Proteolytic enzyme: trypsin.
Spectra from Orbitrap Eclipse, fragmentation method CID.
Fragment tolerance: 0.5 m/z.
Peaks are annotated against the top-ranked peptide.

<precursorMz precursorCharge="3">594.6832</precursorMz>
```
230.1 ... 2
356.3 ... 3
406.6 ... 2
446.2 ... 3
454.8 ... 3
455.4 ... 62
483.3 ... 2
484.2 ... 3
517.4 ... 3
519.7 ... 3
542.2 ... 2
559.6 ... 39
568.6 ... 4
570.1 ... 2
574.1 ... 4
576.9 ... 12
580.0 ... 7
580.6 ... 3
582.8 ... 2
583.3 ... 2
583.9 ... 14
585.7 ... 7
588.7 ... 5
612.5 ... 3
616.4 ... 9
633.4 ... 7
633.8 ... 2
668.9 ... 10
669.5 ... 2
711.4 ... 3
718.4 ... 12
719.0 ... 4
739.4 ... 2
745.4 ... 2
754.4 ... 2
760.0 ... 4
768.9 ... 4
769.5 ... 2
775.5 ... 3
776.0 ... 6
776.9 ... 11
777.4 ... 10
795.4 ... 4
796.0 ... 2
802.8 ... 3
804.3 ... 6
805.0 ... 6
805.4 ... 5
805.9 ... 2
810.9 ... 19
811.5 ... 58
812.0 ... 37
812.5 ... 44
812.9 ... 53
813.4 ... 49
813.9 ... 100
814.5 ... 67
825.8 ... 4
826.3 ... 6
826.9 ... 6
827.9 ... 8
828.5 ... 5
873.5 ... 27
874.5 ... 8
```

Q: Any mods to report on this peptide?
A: Yes. To be listed: a TMTpro tag on the N-terminus and a TMTpro tag on K2.

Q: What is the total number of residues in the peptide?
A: 11 amino acid residues.

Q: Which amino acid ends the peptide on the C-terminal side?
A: R, arginine.

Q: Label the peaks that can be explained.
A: 446.2 y4, 517.4 y5, 616.4 y6, 745.4 y7, 873.5 y8, 455.4 b3^2, 583.9 b5^2, 668.9 b7^2, 718.4 b8^2, 777.4 b2-17, 874.5 y8 M+1

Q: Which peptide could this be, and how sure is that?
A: [+304.2071]-GK[+304.2071]DQEVAVTAR
Chance of being right: 99%
Other possibilities: none in contention

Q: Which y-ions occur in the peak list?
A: y4, y5, y6, y7 and y8.

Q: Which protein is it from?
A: Zinc carboxypeptidase (KY5_1872c, A0A291Q522), residues 470 to 480.

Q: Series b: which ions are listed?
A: b3, b5, b7 and b8.